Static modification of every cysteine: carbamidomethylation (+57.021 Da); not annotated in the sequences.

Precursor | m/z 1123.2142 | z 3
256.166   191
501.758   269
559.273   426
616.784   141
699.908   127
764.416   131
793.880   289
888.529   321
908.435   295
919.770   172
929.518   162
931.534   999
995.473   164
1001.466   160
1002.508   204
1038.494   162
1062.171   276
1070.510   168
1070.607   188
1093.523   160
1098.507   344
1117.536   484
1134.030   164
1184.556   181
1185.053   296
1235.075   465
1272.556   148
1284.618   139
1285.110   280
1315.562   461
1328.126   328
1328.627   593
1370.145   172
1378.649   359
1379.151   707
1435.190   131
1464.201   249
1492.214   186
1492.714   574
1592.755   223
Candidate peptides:
* ALAEGGLTSVTTAGHADTQPVASN(+0.98)DTEAGRAQNR 90%
Chemical formula: C136H223N45O55
Precursor error: +5.1 ppm
Matched intensity: 64%
Bond coverage: 16 of 33
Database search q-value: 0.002
From protein: Putative Outer membrane protein, OmpA/MotB family (NITINOP_3176, A0A0S4L0I5)
Measured neutral mass: 3366.621 Da
Stretches of unproven order: A1-A3, G14-H15, A16-D17, T18-Q19, P20-S23, T26-R34
Assignments: 1379.151 -> y27 2+ isotope, 1328.627 -> y26 2+ isotope, 1492.714 -> y30 2+ isotope, 1117.536 -> y10, 1235.075 -> y24 2+, 559.273 -> y10 2+, 1378.649 -> y27 2+, 1098.507 -> y21 2+, 1328.126 -> y26 2+, 1185.053 -> y23 2+ isotope, 908.435 -> y17 2+, 793.880 -> y15 2+, 1285.110 -> y25 2+ isotope, 501.758 -> y9 2+, 1002.508 -> y9, 256.166 -> b3, 1492.214 -> y30 2+, 1184.556 -> y23 2+, 1370.145 -> y27-NH3 2+, 1134.030 -> y22 2+, 1001.466 -> y19 2+, 616.784 -> y11 2+, 1284.618 -> y25 2+, 1435.190 -> y28 2+

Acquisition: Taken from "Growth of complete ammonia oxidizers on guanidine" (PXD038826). Sample origin: Candidatus Nitrospira inopinata. Cleaved with trypsin. Mass spectrometer: Q Exactive HF. Fragmentation method: HCD.